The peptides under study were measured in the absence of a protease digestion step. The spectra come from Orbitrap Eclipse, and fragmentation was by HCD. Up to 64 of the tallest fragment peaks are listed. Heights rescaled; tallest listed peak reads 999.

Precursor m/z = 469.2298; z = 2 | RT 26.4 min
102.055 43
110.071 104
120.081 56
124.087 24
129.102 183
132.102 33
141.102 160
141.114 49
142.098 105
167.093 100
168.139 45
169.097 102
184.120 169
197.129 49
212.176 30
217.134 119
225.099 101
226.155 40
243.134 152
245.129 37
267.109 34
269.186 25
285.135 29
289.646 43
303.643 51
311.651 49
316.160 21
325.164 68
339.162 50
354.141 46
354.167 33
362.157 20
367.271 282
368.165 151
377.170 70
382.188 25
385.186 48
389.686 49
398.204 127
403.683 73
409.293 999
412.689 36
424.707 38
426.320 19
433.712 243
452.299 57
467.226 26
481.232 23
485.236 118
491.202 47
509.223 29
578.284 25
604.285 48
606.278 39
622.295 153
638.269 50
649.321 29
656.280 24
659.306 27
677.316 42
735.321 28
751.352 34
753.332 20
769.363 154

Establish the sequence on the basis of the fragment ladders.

The precursor sits at m/z 469.2298 with charge 2+, so the neutral mass is 936.445 Da.

y-ion ladder, read starting at the C-terminus, from H2O plus a proton (19.018):
y1 132.102: +113.084 = L/I
y3 398.204: +266.102 = a gap, perhaps E + H
y4 485.236: +87.032 = S
y5 622.295: +137.059 = H
y6 769.363: +147.068 = F
Spacing between the final y ion and MH+: 168.09 = a gap, perhaps A + P

From a start of one proton (1.007), the b ions read from the N-terminal end:
b2 169.097: +168.090 = a gap, perhaps A + P
b(n) 677.316: +508.219 = a stretch that the mass alone does not identify
Spacing between the final b ion and MH+ minus water: 242.13 = a gap, perhaps E + L/I, or K + N

The complement of y 398.204 lies 137.06 from b 677.316: H
The complement of y 132.102 lies 129.04 from b 677.316: E

Sequence with mass gaps: [168.090]FHSHEL. Each L may be isoleucine.

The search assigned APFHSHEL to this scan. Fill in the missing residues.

Gap 168.090 -> AP (168.090)
Its calculated mass is 936.445 Da, and the precursor gives 936.445.

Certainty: 99%
Annotated peaks: [(132.10, "y1"), (398.20, "y3"), (485.24, "y4"), (622.30, "y5"), (311.65, "y5++"), (769.36, "y6"), (385.19, "y6++"), (433.71, "y7++"), (169.10, "b2"), (677.32, "b6"), (339.16, "b6++"), (403.68, "b7++"), (243.13, "y2-H2O"), (467.23, "y4-H2O"), (604.29, "y5-H2O"), (751.35, "y6-H2O"), (424.71, "y7-H2O++"), (659.31, "b6-H2O"), (141.10, "a2"), (649.32, "a6"), (354.14, "int(SHE)"), (362.16, "int(HSH)"), (382.19, "int(PFH)"), (491.20, "int(HSHE)"), (509.22, "int(FHSH)"), (606.28, "int(PFHSH)"), (735.32, "int(PFHSHE)"), (102.06, "imm. E"), (110.07, "imm. H"), (120.08, "imm. F")]